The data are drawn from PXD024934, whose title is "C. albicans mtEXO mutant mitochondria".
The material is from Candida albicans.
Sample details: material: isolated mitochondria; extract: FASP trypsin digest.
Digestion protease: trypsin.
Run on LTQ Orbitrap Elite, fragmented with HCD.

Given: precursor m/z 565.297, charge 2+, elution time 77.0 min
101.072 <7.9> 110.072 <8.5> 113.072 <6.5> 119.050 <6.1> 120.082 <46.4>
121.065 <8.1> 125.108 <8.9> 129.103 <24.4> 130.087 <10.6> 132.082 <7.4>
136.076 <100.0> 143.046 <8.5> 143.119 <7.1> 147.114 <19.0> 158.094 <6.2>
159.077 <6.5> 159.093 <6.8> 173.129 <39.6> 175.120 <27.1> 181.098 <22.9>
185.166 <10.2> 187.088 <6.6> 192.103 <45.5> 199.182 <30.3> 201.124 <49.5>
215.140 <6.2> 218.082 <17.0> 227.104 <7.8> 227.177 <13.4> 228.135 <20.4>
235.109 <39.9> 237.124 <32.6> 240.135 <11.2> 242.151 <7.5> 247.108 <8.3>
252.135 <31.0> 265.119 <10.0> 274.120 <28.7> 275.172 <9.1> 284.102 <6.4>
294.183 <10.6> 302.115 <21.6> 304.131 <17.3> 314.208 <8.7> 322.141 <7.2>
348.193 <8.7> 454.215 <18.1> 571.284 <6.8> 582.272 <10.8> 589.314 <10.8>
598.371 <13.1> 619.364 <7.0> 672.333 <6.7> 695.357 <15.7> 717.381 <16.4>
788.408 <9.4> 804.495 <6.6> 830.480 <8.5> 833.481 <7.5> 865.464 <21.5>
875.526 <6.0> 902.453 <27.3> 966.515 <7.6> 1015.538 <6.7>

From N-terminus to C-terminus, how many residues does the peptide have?
Its length is 9 residues.

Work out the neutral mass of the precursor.
1128.579 Da, which is the difference m/z − 1.00728 multiplied by 2.

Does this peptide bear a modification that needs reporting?
Yes. Present: carbamidomethylation on C7.

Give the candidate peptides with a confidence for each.
YTGLIQC[Carbamidomethyl]FK [good, 90%]

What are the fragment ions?
136.08 Y immonium; 120.08 F immonium; 237.12 a2; 129.10 y1-18; 865.46 y7; 147.11 y1; 454.22 y3; 304.13 b3-18; 695.36 y5; 582.27 y4; 294.18 y2; 130.09 y1-17; 265.12 b2; 247.11 b2-18; 101.07 Q immonium; 966.52 y8; 322.14 b3
Further peaks fit a co-eluting peptide: ILNAQWIDR, charge 2, m/z 564.82; its peaks: 175.12 y1; 227.18 b2; 589.31 y4; 788.41 y6; 902.45 y7; 1015.54 y8